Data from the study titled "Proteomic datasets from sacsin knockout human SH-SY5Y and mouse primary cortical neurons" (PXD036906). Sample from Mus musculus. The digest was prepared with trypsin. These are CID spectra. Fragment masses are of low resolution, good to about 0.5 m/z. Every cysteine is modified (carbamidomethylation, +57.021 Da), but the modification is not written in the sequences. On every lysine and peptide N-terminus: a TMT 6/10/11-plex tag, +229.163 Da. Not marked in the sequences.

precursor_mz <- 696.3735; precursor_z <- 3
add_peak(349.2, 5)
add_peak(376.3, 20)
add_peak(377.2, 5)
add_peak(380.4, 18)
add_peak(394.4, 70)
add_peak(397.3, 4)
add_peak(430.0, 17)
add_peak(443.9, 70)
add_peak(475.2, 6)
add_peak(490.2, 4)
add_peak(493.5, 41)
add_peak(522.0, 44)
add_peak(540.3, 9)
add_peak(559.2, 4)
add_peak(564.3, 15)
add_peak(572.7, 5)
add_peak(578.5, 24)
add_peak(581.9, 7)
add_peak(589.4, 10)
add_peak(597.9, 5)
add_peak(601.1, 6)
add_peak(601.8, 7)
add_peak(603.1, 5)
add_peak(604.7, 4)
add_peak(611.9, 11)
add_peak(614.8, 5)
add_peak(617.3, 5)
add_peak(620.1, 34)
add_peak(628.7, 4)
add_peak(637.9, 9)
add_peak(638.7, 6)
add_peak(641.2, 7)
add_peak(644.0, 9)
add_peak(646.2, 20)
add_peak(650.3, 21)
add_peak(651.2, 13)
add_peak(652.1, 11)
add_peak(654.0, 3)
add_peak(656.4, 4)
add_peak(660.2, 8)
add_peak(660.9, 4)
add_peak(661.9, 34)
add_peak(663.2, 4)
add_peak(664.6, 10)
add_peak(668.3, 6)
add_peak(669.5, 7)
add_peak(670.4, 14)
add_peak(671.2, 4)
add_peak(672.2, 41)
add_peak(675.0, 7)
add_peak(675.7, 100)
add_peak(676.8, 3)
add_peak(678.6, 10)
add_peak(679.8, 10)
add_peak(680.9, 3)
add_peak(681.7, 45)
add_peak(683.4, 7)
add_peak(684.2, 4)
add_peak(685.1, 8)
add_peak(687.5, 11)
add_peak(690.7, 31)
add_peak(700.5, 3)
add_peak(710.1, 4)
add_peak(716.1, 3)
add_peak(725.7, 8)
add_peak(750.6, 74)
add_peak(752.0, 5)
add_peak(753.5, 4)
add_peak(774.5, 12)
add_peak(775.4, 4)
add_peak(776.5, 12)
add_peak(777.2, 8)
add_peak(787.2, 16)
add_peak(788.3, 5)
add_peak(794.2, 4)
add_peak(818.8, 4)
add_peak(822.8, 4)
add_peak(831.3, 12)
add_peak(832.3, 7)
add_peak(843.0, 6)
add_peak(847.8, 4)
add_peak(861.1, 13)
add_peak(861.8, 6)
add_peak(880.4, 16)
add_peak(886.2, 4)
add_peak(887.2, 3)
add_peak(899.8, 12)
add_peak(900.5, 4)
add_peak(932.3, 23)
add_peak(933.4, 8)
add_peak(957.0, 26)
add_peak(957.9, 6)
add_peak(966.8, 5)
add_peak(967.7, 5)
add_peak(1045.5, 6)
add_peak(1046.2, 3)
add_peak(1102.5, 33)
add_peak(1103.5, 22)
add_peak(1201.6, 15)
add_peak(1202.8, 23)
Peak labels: 394.4 -> b4 2+ | 443.9 -> b5 2+ | 490.2 -> b2 | 493.5 -> b6 2+ | 522.0 -> b7 2+ | 540.3 -> y4 | 578.5 -> b8 2+ | 650.3 -> b3 | 668.3 -> y5 | 774.5 -> b11 2+ | 787.2 -> b4 | 788.3 -> b4 M+1 | 831.3 -> y6 | 832.3 -> y6 M+1 | 843.0 -> b12 2+ | 899.8 -> b13 2+ | 932.3 -> y7 | 933.4 -> y7 M+1 | 957.0 -> b14 2+ | 1045.5 -> y8 | 1102.5 -> y9 | 1103.5 -> y9 M+1 | 1201.6 -> y10
Peptide candidates:
1. FICHVVGITYQHIDR (secure, 99%)
Calculated mass: 2086.0985 Da
Precursor mass error: +0.1 ppm
Matched intensity: 36%
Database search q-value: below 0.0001
Protein: Eukaryotic translation initiation factor 3 subunit K (Eif3k, Q9DBZ5)
Residues whose order the peaks leave open: F1-I2